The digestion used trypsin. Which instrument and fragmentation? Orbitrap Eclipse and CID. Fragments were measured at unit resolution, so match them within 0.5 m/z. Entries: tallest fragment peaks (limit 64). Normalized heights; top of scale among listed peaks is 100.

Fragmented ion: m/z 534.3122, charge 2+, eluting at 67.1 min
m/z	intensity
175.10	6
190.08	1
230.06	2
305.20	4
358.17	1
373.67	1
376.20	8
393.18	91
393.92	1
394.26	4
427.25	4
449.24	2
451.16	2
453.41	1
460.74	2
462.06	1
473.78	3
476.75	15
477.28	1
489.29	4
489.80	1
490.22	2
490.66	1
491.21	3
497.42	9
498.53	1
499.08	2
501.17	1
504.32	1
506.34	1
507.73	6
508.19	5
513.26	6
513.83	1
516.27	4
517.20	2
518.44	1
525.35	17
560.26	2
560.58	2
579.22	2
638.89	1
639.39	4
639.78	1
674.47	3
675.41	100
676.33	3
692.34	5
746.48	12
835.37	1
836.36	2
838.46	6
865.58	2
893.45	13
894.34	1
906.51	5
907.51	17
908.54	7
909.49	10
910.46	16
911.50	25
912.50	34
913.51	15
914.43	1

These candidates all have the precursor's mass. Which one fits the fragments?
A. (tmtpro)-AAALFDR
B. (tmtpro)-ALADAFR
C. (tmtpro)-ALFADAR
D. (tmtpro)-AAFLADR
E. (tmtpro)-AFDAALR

The peptide is (tmtpro)-ALADAFR (B).

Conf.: 99%
Assignments:
y(1): 175.10
y(3): 393.18
y(4): 508.19
y(5): 579.22
y(6): 692.34
b(2): 489.29
b(4): 675.41
b(5): 746.48
b(6): 893.45
y(2)-NH3: 305.20
y(4)-NH3: 491.21
y(6)-H2O: 674.47
parent-H2O^2: 525.35
b(4) isotope: 676.33
b(6) isotope: 894.34